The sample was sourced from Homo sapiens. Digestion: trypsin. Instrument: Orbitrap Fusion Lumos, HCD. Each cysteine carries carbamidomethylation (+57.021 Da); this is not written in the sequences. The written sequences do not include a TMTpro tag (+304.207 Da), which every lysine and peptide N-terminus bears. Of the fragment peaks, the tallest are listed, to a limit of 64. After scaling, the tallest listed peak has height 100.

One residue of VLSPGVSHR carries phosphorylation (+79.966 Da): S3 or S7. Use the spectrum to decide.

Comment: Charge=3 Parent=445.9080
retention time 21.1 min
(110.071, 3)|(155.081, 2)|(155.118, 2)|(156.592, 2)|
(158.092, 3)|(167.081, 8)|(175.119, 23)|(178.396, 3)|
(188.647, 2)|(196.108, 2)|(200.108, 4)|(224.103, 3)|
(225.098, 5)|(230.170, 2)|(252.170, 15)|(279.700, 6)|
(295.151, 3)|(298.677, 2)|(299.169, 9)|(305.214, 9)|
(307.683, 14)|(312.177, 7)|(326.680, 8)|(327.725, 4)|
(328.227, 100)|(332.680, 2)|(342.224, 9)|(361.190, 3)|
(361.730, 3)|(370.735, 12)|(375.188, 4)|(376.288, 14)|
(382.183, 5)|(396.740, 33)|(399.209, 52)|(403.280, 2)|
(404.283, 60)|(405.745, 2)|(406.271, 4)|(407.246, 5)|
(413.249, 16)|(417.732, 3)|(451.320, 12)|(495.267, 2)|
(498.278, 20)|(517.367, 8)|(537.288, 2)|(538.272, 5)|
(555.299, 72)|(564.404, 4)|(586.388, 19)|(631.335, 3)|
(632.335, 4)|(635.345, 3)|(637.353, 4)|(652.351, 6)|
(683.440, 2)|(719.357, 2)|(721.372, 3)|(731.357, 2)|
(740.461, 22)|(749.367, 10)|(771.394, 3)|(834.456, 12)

A modification at S3 accounts for y3+ at 399.209, y4+ at 498.278 and y5+ at 555.299, whereas one at S7 does not. Modified at S3: VLS(ph)PGVSHR.

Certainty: 0.99
Fragment ions: 110.071: immonium H, 155.081: int(PG), 156.592: y2++, 158.092: y1-NH3+, 175.119: y1+, 200.108: y3++, 225.098: int(SH), 295.151: y2-NH3+, 305.214: tag ion, 312.177: y2+, 326.680: y6++, 361.190: y7-H3PO4++, 376.288: a1+, 382.183: y3-NH3+, 399.209: y3+, 404.283: b1+, 413.249: precursor-H3PO4+++, 417.732: y8-H3PO4++, 498.278: y4+, 517.367: b2+, 537.288: y5-H2O+, 538.272: y5-NH3+, 555.299: y5+, 586.388: b3-H3PO4+, 652.351: y6+, 683.440: b4-H3PO4+, 721.372: y7-H3PO4+, 740.461: b5-H3PO4+, 834.456: y8-H3PO4+